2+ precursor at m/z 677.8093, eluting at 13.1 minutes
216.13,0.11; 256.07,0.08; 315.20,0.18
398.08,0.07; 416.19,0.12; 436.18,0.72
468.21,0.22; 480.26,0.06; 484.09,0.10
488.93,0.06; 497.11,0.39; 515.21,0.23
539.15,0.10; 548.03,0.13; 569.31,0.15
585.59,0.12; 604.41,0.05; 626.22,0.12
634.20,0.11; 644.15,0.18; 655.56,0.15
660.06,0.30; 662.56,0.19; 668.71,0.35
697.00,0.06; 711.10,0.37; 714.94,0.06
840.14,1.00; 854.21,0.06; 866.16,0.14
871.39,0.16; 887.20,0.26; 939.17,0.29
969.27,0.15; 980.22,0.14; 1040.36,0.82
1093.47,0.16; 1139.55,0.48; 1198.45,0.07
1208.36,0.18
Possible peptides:
1. SQVTVEYDDNGK	99%
Modifications: none
Formula: C56H87N15O24
Theoretical neutral mass: 1353.6048 Da
Mass error: -0.6 ppm
Intensity explained: 59%
Cleavages seen: 8 of 11
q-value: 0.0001
Residues the ladder does not order: D8-G11
Fragment annotation:
y5+	548.03
y6+	711.10
y7+	840.14
y8+	939.17
y9+	1040.36
y10+	1139.55
y11++	634.20
b2+	216.13
b3+	315.20
b4+	416.19
b5+	515.21
b6+	644.15
b11+	1208.36
b4-H2O+	398.08
b5-H2O+	497.11
b6-H2O+	626.22
p-H2O++	668.71

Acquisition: Digestion: trypsin. Fragment spectra were generated by CID and measured on Orbitrap Fusion Lumos. Expect fragment mass errors of up to 0.5 m/z.